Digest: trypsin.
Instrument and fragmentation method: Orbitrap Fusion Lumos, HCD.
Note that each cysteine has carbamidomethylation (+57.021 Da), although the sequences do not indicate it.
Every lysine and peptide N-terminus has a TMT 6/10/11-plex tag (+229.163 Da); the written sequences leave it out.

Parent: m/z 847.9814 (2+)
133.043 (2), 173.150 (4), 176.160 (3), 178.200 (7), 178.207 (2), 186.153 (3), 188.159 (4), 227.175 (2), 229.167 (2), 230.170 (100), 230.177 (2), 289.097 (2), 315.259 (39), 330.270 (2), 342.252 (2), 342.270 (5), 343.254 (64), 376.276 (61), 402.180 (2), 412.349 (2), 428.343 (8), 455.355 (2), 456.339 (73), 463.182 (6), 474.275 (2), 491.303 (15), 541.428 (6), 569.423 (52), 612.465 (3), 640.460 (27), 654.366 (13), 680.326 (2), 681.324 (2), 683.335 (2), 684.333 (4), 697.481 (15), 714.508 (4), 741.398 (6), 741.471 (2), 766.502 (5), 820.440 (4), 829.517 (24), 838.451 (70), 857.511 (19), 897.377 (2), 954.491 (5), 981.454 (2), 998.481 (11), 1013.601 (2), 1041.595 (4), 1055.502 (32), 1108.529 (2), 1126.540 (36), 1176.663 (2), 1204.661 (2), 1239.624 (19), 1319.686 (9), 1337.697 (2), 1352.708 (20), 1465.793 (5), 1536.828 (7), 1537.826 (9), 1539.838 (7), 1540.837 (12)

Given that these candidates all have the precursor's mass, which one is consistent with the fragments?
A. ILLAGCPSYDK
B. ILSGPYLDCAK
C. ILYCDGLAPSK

A

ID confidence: very strong
Fragment ions: 133.04 = imm C(cam), 227.18 = int. LL, 230.17 = whole tag, 289.10 = int. AGC, 315.26 = a1, 343.25 = b1, 376.28 = y1, 402.18 = int. LAGC, 428.34 = a2, 456.34 = b2, 463.18 = int. PSYD, 474.28 = y2-NH3, 491.30 = y2, 541.43 = a3, 569.42 = b3, 612.47 = a4, 640.46 = b4, 654.37 = y3, 697.48 = b5, 741.40 = y4, 820.44 = y5-H2O, 829.52 = a6, 838.45 = y5, 857.51 = b6, 981.45 = y6-NH3, 998.48 = y6, 1013.60 = a8, 1041.60 = b8, 1055.50 = y7, 1108.53 = y8-H2O, 1126.54 = y8, 1176.66 = a9, 1204.66 = b9, 1239.62 = y9, 1319.69 = b10, 1352.71 = y10